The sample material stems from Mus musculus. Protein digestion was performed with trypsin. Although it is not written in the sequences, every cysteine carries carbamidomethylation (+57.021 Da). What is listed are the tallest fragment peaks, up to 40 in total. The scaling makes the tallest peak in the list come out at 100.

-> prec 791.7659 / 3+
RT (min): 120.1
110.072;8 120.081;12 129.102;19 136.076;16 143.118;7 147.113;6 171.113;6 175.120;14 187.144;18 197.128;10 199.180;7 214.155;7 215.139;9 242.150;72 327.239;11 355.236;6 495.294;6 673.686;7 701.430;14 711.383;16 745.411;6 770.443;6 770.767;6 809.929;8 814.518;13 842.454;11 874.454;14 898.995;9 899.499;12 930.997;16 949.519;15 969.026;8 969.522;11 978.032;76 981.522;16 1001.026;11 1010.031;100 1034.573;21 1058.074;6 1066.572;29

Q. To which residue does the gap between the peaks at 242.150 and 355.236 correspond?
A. Taking the difference yields 113.086, in agreement with leucine or isoleucine (L/I), residue mass 113.084.

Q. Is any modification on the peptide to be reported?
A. Yes; oxidation on M10.

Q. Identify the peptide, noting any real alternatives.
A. AGLLGTLEEM[Oxidation]RDEKLAQLITR
Confidence: 99%

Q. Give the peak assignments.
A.
mz,ion
143.12,internal GL-CO
171.11,internal GL
175.12,y1+
187.14,internal TL-CO
197.13,internal TL-H2O
214.16,a3+
215.14,internal TL
242.15,b3+
327.24,a4+
355.24,b4+
495.29,b6-H2O+
701.43,y6+
711.38,y18+++
745.41,y12++
809.93,y13++
814.52,y7+
842.45,y14-CH4SO++
874.45,y14++
899.00,y15-CH4SO++
899.50,y15-CH4SO++ isotope
931.00,y15++
949.52,y16-CH4SO++
978.03,y17-CH4SO++
981.52,y16++
1001.03,y17-H2O++
1010.03,y17++
1034.57,y18-CH4SO++
1066.57,y18++